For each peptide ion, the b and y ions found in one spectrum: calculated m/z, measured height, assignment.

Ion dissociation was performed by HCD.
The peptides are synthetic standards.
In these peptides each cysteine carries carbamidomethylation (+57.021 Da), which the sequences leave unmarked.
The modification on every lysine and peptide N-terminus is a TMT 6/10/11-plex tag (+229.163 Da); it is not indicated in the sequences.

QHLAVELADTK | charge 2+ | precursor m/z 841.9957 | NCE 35
- 358.229 <7202> "b1"
- 376.276 <8701> "y1"
- 477.323 <10000> "y2"
- 495.288 <6499> "b2"
- 592.350 <2100> "y3"
- 608.372 <3799> "b3"
- 663.387 <2600> "y4"
- 679.409 <6401> "b4"
- 776.472 <1700> "y5"
- 778.477 <3201> "b5"
- 905.514 <1899> "y6"
- 907.520 <2900> "b6"
- 1075.620 <3301> "y8"
- 1188.704 <1600> "y9"

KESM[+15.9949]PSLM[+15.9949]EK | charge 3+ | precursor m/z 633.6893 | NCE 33
- 294.218 <800> "b1^2"
- 326.681 <500> "y3^2"
- 358.739 <3301> "b2^2"
- 376.276 <3301> "y1"
- 383.223 <400> "y4^2"
- 402.255 <3201> "b3^2"
- 475.265 <5000> "y6^2"
- 475.773 <10000> "b4^2"
- 505.318 <3101> "y2"
- 524.299 <600> "b5^2"
- 548.783 <200> "y7^2"
- 567.815 <4800> "b6^2"
- 587.428 <500> "b1"
- 624.357 <4299> "b7^2"
- 652.354 <2400> "y3"
- 697.875 <700> "b8^2"
- 716.471 <200> "b2"
- 762.396 <400> "b9^2"
- 765.438 <900> "y4"
- 852.470 <400> "y5"
- 949.523 <1700> "y6"
- 950.538 <1500> "b4"

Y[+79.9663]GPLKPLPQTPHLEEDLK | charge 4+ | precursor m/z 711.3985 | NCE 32
- 376.276 <5801> "y1"
- 489.360 <4399> "y2"
- 549.312 <10000> "b5^2"
- 556.811 <1400> "y7^2"
- 604.387 <2500> "y3"
- 605.337 <3999> "y8^2"
- 623.346 <6699> "b12^3"
- 654.380 <7300> "b7^2"
- 661.041 <4099> "b13^3"
- 704.055 <4800> "b14^3"
- 733.429 <4600> "y4"
- 747.069 <1600> "b15^3"
- 766.936 <2300> "b9^2"
- 768.417 <2900> "y11^2"
- 785.411 <3000> "b16^3"
- 817.460 <3701> "b10^2"
- 862.472 <6602> "y5"
- 873.485 <2300> "y13^2"
- 934.515 <1300> "b12^2"
- 975.556 <3501> "y6"
- 1112.615 <1100> "y7"

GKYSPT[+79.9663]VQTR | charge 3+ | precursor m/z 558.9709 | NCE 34
- 175.119 <7300> "y1"
- 276.167 <2400> "y2"
- 287.192 <500> "b1"
- 322.728 <1400> "b2^2"
- 404.225 <1500> "y3"
- 404.260 <1400> "b3^2"
- 447.776 <10000> "b4^2"
- 496.302 <800> "b5^2"
- 503.294 <7798> "y4"
- 700.373 <1300> "b8^2"
- 750.897 <600> "b9^2"

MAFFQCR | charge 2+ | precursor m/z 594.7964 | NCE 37
- 175.119 <5098> "y1"
- 335.150 <1100> "y2"
- 361.211 <4299> "b1"
- 432.248 <5000> "b2"
- 463.208 <700> "y3"
- 579.316 <10000> "b3"
- 610.277 <1100> "y4"
- 726.385 <4500> "b4"
- 757.345 <1400> "y5"
- 828.382 <3601> "y6"
- 854.443 <2300> "b5"

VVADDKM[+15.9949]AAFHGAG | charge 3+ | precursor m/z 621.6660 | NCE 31
- 204.098 <400> "y3"
- 329.239 <900> "b1"
- 341.157 <4099> "y4"
- 428.307 <500> "b2"
- 488.225 <900> "y5"
- 499.344 <200> "b3"
- 543.832 <1500> "b6^2"
- 559.262 <300> "y6"
- 567.800 <800> "y9^2"
- 614.371 <1700> "b4"
- 617.349 <1600> "b7^2"
- 625.313 <1000> "y10^2"
- 652.868 <2000> "b8^2"
- 688.386 <7202> "b9^2"
- 729.398 <1400> "b5"
- 761.921 <10000> "b10^2"
- 767.880 <300> "y13^2"
- 830.450 <500> "b11^2"

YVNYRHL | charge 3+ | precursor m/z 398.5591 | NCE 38
- 132.102 <1100> "y1"
- 269.161 <1700> "y2"
- 294.666 <100> "y4^2"
- 393.234 <10000> "b1"
- 425.262 <1000> "y3"
- 463.258 <2800> "b5^2"
- 492.302 <2700> "b2"
- 588.325 <1100> "y4"
- 606.345 <2000> "b3"
- 702.368 <900> "y5"
- 769.408 <800> "b4"
- 801.437 <400> "y6"
- 925.509 <200> "b5"

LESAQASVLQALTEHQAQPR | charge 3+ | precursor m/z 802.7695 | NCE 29
- 175.119 <800> "y1"
- 272.172 <4199> "y2"
- 343.254 <1000> "b1"
- 368.696 <1899> "y6^2"
- 400.230 <1600> "y3"
- 433.217 <800> "y7^2"
- 471.267 <2200> "y4"
- 472.297 <1000> "b2"
- 483.741 <1899> "y8^2"
- 540.283 <1700> "y9^2"
- 559.329 <900> "b3"
- 575.802 <1801> "y10^2"
- 599.326 <3401> "y5"
- 630.366 <2600> "b4"
- 639.831 <900> "y11^2"
- 696.373 <1801> "y12^2"
- 736.385 <5601> "y6"
- 745.907 <400> "y13^2"
- 758.425 <3799> "b5"
- 789.423 <600> "y14^2"
- 829.462 <3401> "b6"
- 865.427 <4399> "y7"
- 904.491 <1200> "b15^2"
- 916.494 <6201> "b7"
- 966.475 <10000> "y8"
- 968.521 <2700> "b16^2"
- 1004.039 <1600> "b17^2"
- 1015.562 <6802> "b8"
- 1068.068 <2900> "b18^2"
- 1079.559 <7500> "y9"
- 1128.646 <4399> "b9"
- 1150.596 <7700> "y10"
- 1256.705 <1300> "b10"
- 1278.655 <6899> "y11"
- 1327.742 <1400> "b11"
- 1391.739 <3101> "y12"
- 1440.826 <600> "b12"
- 1670.916 <400> "b14"

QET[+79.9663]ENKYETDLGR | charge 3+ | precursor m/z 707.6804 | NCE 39
- 175.119 <3201> "y1"
- 232.140 <600> "y2"
- 345.224 <10000> "y3"
- 358.229 <1700> "b1"
- 460.251 <300> "y4"
- 487.271 <1200> "b2"
- 561.299 <1200> "y5"
- 605.835 <300> "y8^2"
- 662.857 <1200> "y9^2"
- 690.342 <400> "y6"
- 727.378 <900> "y10^2"
- 853.405 <600> "y7"
- 888.908 <500> "b10^2"

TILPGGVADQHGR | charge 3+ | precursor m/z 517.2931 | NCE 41
- 175.119 <1801> "y1"
- 185.103 <400> "y3^2"
- 232.140 <1600> "y2"
- 306.646 <400> "y5^2"
- 331.218 <5601> "b1"
- 342.165 <600> "y6^2"
- 369.199 <1700> "y3"
- 420.210 <300> "y8^2"
- 444.302 <10000> "b2"
- 497.258 <4299> "y4"
- 557.386 <9302> "b3"
- 612.285 <2000> "y5"
- 654.439 <100> "b4"
- 683.322 <4199> "y6"
- 711.460 <1100> "b5"
- 768.482 <3101> "b6"
- 782.390 <500> "y7"
- 839.412 <900> "y8"
- 867.550 <200> "b7"
- 896.433 <2300> "y9"
- 993.486 <1000> "y10"